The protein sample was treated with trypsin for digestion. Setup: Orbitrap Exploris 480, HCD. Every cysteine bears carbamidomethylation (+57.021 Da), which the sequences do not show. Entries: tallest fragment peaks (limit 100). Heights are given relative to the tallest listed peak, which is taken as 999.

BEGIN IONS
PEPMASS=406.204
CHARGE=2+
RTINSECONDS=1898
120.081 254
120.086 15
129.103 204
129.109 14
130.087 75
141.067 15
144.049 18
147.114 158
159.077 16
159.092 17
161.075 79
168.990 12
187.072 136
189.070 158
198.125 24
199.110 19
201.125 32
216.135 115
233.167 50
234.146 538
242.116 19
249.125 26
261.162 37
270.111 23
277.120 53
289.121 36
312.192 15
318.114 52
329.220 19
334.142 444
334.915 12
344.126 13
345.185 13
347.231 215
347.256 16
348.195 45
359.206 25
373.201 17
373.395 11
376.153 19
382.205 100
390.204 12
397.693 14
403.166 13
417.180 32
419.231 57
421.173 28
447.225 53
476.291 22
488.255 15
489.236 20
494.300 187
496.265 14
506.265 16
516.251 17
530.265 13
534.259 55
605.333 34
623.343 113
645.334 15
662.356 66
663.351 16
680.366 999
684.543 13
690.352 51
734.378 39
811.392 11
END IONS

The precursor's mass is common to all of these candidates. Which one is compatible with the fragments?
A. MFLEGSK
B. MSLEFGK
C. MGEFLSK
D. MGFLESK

C

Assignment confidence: 99%
Ion assignments:
m/z 120.081: imm(F)
m/z 129.103: y1-18
m/z 130.087: y1-17
m/z 147.114: y1
m/z 159.077: internal-GE-28
m/z 161.075: a2
m/z 187.072: internal-GE
m/z 189.070: b2
m/z 201.125: internal-LS
m/z 216.135: y2-18
m/z 233.167: internal-FL-28
m/z 234.146: y2
m/z 249.125: internal-EF-28
m/z 261.162: internal-FL
m/z 277.120: internal-EF
m/z 318.114: b3
m/z 329.220: y3-18
m/z 334.142: internal-GEF
m/z 347.231: y3
m/z 348.195: internal-FLS
m/z 390.204: internal-EFL
m/z 397.693: p-17^2
m/z 447.225: internal-GEFL
m/z 476.291: y4-18
m/z 494.300: y4
m/z 605.333: y5-18
m/z 623.343: y5
m/z 662.356: y6-18
m/z 680.366: y6